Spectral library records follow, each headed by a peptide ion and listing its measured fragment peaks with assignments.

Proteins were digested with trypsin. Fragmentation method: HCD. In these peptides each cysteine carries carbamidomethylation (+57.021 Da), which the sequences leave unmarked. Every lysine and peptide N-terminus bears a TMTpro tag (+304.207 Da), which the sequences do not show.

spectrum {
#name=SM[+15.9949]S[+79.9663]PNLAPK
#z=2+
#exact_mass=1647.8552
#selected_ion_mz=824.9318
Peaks
    112.050 <1>
    152.056 <1>
    230.169 <13>
    248.192 <1>
    305.212 <8> [whole tag]
    322.239 <1>
    323.222 <2>
    364.250 <4> [a1+]
    388.286 <4>
    391.242 <3>
    392.245 <12> [b1+]
    410.201 <2>
    451.317 <11> [y1+]
    475.281 <3> [b2-CH4SO+]
    539.279 <3> [b2+]
    544.302 <21>
    547.366 <3>
    548.370 <100> [y2+]
    562.312 <2>
    562.349 <1>
    590.289 <2>
    601.396 <2> [y3-H2O+]
    608.300 <28> [b3-H3PO4+]
    619.406 <22> [y3+]
    626.310 <3>
    657.439 <1>
    706.277 <1> [b3+]
    725.932 <1>
    732.490 <5> [y4+]
    734.938 <5>
    735.429 <3>
    743.943 <61>
    752.948 <25>
    755.395 <4>
    766.936 <5>
    773.408 <1>
    775.942 <47> [precursor-H3PO4++]
    783.924 <3>
    784.947 <23>
    788.467 <1>
    792.931 <22> [precursor-CH4SO++]
    815.924 <4> [precursor-H2O++]
    819.393 <2> [b5-H3PO4+]
    840.484 <2>
    846.531 <1> [y5+]
    853.371 <2> [b5-CH4SO+]
    857.499 <1>
    868.478 <6>
    886.485 <2>
    904.482 <3>
    911.523 <1>
    917.370 <2> [b5+]
    921.504 <1>
    922.492 <1>
    925.572 <1>
    926.555 <2> [y6-NH3+]
    932.477 <5> [b6-H3PO4+]
    938.460 <1>
    939.516 <15>
    943.583 <23> [y6+]
    950.486 <2>
    957.526 <5>
    966.454 <4> [b6-CH4SO+]
    975.517 <2>
    985.503 <2>
    1002.458 <2> [a6+]
    1003.513 <14> [b7-H3PO4+]
    1012.604 <3> [y7-H3PO4+]
    1021.523 <6>
    1030.451 <5> [b6+]
    1037.492 <8> [b7-CH4SO+]
    1038.584 <2>
    1083.478 <2> [b7-H2O+]
    1095.641 <2>
    1101.489 <8> [b7+]
    1167.600 <1>
    1257.715 <2>
    1311.727 <1>
    1313.740 <1>
    1314.741 <2>
    1325.739 <3>
    1328.750 <5>
    1329.750 <6>
    1330.754 <6>
    1331.759 <9>
    1343.747 <1>
    1347.763 <2>
    1349.767 <2>
    1375.727 <1>
    1378.732 <1>
    1389.736 <2>
    1392.746 <3>
    1393.746 <5>
    1395.755 <6>
    1413.766 <2>
    1427.726 <2>
    1429.736 <2>
    1430.732 <2>
    1490.718 <1>
    1493.731 <2>
}
Probability correct: 0.99